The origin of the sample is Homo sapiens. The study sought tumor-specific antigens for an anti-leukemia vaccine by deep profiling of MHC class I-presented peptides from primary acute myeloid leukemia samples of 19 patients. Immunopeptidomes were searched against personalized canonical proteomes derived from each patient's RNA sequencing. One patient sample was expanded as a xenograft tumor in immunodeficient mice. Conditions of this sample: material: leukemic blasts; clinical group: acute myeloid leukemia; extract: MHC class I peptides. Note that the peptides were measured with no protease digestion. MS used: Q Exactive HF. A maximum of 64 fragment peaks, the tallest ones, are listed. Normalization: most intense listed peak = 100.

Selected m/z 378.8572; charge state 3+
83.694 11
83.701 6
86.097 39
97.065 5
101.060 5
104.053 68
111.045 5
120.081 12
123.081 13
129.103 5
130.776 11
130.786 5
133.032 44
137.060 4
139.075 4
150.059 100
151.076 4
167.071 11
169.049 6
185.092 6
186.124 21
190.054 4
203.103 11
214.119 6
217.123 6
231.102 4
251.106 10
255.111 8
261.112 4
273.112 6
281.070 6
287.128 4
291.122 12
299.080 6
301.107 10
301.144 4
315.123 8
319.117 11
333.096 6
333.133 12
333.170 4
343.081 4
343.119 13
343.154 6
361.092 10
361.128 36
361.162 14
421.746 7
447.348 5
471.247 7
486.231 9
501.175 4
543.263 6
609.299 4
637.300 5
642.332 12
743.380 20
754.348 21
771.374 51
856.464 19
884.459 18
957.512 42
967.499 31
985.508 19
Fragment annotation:
y1 +M 150.06
y2 +T 251.11
b4 486.23
b5 +R 642.33
b6 +E 771.37
b7 +I 884.46
b8 +T 985.51
b2-NH3 255.11
b6-NH3 754.35
b8-H2O 967.50
a6 743.38
a7 856.46
a8 957.51
imm L/I 86.10
imm M 104.05
Best hit: DRVDREITM
Reliability: firm
Mods: none
Monoisotopic mass: 1133.5499 Da
Explained intensity: 52%
Cleavages seen: 5 of 8
Source protein: Nuclear receptor corepressor 2 (NCOR2, Q9Y618)
Position in protein: 177-185
Measured neutral mass: 1133.550 Da
Order taken from the database: D1-D4